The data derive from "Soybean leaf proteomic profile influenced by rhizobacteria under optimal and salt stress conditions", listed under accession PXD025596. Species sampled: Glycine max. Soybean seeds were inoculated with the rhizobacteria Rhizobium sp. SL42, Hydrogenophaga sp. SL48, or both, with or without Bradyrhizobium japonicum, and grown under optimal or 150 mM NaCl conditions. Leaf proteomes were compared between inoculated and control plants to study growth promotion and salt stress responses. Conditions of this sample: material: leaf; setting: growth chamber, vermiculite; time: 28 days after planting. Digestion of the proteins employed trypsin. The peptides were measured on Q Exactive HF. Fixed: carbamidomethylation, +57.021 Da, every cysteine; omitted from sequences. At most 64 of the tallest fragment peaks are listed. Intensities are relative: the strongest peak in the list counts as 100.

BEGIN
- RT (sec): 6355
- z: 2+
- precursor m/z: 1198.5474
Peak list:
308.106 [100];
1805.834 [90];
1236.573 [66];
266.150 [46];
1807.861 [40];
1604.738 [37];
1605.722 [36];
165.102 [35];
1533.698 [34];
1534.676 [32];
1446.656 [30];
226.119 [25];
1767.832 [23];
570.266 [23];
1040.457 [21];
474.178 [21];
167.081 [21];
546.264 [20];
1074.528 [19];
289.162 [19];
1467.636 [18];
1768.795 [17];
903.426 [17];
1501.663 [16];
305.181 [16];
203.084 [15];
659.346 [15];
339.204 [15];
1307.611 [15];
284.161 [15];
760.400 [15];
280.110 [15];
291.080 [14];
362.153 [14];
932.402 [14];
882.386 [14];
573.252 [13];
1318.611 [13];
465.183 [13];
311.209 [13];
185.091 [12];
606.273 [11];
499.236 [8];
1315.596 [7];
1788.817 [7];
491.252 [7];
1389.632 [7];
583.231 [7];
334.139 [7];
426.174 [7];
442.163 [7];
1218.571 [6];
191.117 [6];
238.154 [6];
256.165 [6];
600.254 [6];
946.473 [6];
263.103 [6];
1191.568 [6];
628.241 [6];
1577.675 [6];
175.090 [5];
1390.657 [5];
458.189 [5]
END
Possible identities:
  FCPSVPGALCAPVGTFEDADGTK, probability 99%
Modified residues: only the fixed ones; Calculated mass: 2395.0824 Da; Precursor error: -0.9 ppm; Share of listed intensity explained: 48%; Bond coverage: 11 of 22; From protein: Putative Kunitz trypsin protease inhibitor (KTI-3, B1ACD3); Organism: Glycine max; Observed mass: 2395.080 Da; Order taken from the database: F1-C2, P3-V5, P6-L9, G14-T15, F16-E17, A19-D20, G21-K23
Fragment ions:
  226.119 int(PGA)
  266.150 int(PSV-H2O)
  280.110 a2
  284.161 int(PSV)
  305.181 y3
  308.106 b2
  339.204 int(PGAL)
  474.178 b4-H2O
  491.252 y5
  499.236 int(PGALC)
  570.266 y11^2
  573.252 b5-H2O
  606.273 y6
  882.386 y8
  903.426 y18^2
  1040.457 y10
  1218.571 y12-H2O
  1236.573 y12
  1307.611 y13
  1467.636 y14
  1788.817 y18-NH3
  1805.834 y18
Likely also present: MAFDYYASGAEDQWTLQENR, charge 2, m/z 1198.02; its peaks: b2 203.084, y2 289.162, b4 465.183, y4 546.264, b5 628.241, y5 659.346, y6 760.400, y7 946.473, y8 1074.528, y11 1389.632, y12 1446.656, y13 1533.698, y14 1604.738